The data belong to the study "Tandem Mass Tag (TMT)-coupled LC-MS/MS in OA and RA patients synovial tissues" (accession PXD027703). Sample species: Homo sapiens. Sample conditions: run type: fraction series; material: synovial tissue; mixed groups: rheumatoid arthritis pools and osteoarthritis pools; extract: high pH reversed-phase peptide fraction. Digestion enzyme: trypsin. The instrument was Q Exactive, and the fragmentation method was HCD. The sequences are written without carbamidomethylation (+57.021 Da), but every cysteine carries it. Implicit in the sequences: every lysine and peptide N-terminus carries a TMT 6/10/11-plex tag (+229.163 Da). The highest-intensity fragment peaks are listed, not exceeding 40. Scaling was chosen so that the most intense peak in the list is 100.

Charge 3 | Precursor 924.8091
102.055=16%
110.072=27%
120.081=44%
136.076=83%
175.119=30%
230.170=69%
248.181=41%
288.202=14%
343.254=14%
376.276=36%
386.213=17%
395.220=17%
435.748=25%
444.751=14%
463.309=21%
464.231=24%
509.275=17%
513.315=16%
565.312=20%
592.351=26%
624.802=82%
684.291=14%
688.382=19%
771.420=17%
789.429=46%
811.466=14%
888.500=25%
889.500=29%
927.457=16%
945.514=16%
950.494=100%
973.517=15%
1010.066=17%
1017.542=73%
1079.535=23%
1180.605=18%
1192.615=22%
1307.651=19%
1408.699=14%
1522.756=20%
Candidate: TVSGNTVEYALTDLEPATEYTLR (prob. 99%)
Elemental formula: C119[13C]4H195N28[15N]O43 | Error: -0.5 ppm | Intensity explained: 50% | From protein: Tenascin (TNC, P24821) | Order not shown by the fragments: T1-N5, A10-L11, P16-T21
Annotated peaks:
102.055	immonium E
136.076	immonium Y
175.119	y1+
230.170	tag ion
288.202	y2+
688.382	b5+
771.420	b6-H2O+
789.429	b6+
888.500	b7+
950.494	y8+
1017.542	b8+
1079.535	y9+
1180.605	b9+
1192.615	y10+
1307.651	y11+
1408.699	y12+